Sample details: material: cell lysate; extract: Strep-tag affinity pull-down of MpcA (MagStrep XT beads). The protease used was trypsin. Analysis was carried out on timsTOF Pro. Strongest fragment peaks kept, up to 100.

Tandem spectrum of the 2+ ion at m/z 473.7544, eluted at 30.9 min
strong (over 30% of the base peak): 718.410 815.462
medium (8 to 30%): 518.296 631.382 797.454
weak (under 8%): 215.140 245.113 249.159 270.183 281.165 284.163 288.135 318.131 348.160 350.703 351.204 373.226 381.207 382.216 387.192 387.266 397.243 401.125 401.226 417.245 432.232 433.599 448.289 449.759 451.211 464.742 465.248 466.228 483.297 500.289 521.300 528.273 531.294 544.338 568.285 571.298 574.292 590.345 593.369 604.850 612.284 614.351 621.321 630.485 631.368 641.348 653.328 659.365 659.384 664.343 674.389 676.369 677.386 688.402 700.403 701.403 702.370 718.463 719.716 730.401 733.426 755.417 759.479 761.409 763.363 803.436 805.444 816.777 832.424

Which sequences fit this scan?
MPSLTLER
Reliability: secure
Alternatives: none

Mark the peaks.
[(417.245, "y3"), (518.296, "y4"), (631.382, "y5"), (718.410, "y6"), (815.462, "y7"), (500.289, "y4-H2O"), (614.351, "y5-NH3"), (700.403, "y6-H2O"), (350.703, "y6-H2O²⁺"), (797.454, "y7-H2O"), (288.135, "a3"), (464.742, "precursor-H2O²⁺"), (465.248, "precursor-NH3²⁺"), (215.140, "internal LT"), (641.348, "internal PSLTLE")]

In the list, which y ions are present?
y3, y4, y5, y6 and y7.

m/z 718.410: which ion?
The signal at m/z 718.410 corresponds to y6, namely the last 6 residues (SLTLER), charge 1+.

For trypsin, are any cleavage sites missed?
There are none.

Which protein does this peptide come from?
GlcG protein (BruAb1_1757, Q57BA9), residues 1 to 8.